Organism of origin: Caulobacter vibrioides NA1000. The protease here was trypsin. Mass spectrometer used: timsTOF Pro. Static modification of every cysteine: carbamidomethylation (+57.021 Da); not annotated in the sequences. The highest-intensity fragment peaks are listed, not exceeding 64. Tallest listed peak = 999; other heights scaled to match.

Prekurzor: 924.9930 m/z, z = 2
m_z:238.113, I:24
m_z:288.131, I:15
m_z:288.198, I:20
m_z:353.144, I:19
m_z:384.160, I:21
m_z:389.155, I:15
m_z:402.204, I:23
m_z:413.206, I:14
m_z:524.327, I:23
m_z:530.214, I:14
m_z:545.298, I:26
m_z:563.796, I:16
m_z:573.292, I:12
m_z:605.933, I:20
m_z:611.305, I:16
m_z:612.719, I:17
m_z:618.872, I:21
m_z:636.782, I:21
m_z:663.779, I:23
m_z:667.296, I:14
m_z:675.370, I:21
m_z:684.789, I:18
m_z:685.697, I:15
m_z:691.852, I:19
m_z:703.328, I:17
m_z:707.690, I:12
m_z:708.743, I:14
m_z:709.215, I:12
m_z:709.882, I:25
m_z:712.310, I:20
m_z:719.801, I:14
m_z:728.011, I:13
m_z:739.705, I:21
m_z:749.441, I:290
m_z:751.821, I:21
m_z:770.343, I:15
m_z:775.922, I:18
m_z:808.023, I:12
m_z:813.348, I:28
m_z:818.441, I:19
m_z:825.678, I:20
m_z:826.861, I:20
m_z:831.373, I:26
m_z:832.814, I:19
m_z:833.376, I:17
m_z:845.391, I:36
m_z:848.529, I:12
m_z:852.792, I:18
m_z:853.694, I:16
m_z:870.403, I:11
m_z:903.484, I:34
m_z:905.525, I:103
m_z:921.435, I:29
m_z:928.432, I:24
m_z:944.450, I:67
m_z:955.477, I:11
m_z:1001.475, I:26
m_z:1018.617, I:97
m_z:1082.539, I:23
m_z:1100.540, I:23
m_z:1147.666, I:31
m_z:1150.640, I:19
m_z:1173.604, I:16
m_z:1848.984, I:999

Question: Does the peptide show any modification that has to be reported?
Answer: Negative.

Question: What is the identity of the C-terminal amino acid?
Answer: Residue: arginine (R).

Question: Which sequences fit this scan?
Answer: TISEAAEELGVPQHVLR - 99%

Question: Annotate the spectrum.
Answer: 288.20 is y2, 413.21 is b4-H2O, 524.33 is y4, 573.29 is b6, 709.88 is y13²⁺, 749.44 is y6, 813.35 is b8-H2O, 831.37 is b8, 905.53 is y8, 944.45 is b9, 1001.48 is b10, 1018.62 is y9, 1082.54 is b11-H2O, 1100.54 is b11, 1147.67 is y10, 1848.98 is precursor

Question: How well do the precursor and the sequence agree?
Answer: Referenced to the computed m/z of 924.9943, the error is -1.4 ppm.

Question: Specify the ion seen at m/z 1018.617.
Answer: m/z 1018.617 is assigned as y9, that is, the last 9 residues (LGVPQHVLR), charge 1+.